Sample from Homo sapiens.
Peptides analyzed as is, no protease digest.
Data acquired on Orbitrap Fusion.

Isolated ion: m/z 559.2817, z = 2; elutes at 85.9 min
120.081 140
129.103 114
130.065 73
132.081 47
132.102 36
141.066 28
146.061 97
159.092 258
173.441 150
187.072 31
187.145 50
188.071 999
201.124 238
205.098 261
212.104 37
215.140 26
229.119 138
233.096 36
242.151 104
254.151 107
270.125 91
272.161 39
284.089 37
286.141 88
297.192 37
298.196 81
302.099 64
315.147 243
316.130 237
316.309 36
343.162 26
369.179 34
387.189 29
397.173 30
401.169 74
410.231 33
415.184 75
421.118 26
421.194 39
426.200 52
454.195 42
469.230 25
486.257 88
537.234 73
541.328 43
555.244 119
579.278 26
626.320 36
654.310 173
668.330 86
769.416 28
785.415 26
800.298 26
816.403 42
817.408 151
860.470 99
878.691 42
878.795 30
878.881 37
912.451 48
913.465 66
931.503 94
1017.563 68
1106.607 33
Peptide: VEGDLGTLQW (secure, 99%)
PTMs: none
Calculated mass: 1116.5451 Da
Precursor mass error: +3.3 ppm
Cleavages seen: 4 of 9
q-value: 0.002
Taxon: Homo sapiens
Labelled peaks:
159.092,imm. W
201.124,a2
205.098,y1
229.119,b2
254.151,int(LGT-H2O)
272.161,int(LGT)
284.089,int(EGD-H2O)
286.141,b3
302.099,int(EGD)
315.147,y2-H2O
316.130,y2-NH3
343.162,int(GDLG)
387.189,int(DLGT)
401.169,b4
415.184,int(EGDL)
654.310,b7-H2O
913.465,b9